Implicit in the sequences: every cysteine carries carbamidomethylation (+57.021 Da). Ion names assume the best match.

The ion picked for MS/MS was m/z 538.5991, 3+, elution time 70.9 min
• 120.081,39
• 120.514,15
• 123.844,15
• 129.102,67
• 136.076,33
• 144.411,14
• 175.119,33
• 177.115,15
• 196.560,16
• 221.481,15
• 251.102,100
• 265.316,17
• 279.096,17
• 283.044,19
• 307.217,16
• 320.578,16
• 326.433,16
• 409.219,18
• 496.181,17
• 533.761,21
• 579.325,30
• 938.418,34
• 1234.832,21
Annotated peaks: 175.119 = y1, 409.219 = y3, 579.325 = y5, 938.418 = y8, 533.761 = y9(2+), 279.096 = b2, 251.102 = a2, 136.076 = Y immonium
Candidate sequences:
1. DYGVLKEDDGIAYR [probable, 90%]
Modifications: none
Formula: C71H108N18O25
Mass error: +1.3 ppm
Backbone bonds with an ion: 6 of 13
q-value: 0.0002
Neutral mass: 1612.775 Da

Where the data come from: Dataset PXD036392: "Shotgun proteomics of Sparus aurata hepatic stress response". The sample analysed here came from Sparus aurata. The sample: material: liver; trial: overcrowding; time: 54 days. Proteolytic enzyme: trypsin. MS used: Q Exactive.